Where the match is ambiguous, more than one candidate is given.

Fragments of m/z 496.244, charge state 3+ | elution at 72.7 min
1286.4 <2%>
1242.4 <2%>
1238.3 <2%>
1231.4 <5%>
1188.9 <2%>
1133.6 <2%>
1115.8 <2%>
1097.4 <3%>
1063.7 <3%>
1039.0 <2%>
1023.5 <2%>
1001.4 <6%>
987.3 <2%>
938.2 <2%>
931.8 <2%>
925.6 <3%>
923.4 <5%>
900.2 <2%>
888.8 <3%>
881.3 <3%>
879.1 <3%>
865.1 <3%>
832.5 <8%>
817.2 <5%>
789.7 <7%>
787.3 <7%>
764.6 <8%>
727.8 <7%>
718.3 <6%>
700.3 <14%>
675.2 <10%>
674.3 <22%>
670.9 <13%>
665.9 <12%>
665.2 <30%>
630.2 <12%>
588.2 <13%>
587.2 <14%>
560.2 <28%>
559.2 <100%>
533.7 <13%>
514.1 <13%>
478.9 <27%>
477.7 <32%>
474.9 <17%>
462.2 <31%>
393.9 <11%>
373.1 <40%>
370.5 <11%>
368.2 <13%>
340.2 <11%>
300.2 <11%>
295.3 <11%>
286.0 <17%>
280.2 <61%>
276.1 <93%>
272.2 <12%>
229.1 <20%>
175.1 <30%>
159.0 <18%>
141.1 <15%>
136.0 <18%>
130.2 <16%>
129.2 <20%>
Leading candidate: LWDDGIIDPADTR (secure)
PTMs: none
Molecular formula: C65H99N17O23
Intensity explained: 52%
Bonds covered: 8 of 12
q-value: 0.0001
Neutral mass: 1485.710 Da
Order not fixed by the main ion series: L1-W2, D3-G5, A10-D11
Fragment ions:
  559.2 y5
  276.1 y2
  280.2 y5^2
  373.1 y3-18
  462.2 y4
  175.1 y1
  560.2 y5 isotope
  674.3 y6
  159.0 imm(W)
  587.2 b5
  700.3 b6
  272.2 a2
  300.2 b2
  675.2 y6 isotope
  787.3 y7

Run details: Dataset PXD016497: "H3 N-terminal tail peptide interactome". The analysed material came from Xenopus laevis. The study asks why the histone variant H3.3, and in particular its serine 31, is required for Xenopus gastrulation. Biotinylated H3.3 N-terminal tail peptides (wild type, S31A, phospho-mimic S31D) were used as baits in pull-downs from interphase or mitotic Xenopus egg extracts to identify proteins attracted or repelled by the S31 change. Conditions of this sample: material: egg extract; extract: biotinylated H3.3 N-terminal tail peptide pull-down, streptavidin beads. Proteins were digested with trypsin. Fragmentation: HCD; instrument: Orbitrap Fusion. MS2 resolution: low (0.5 m/z tolerance).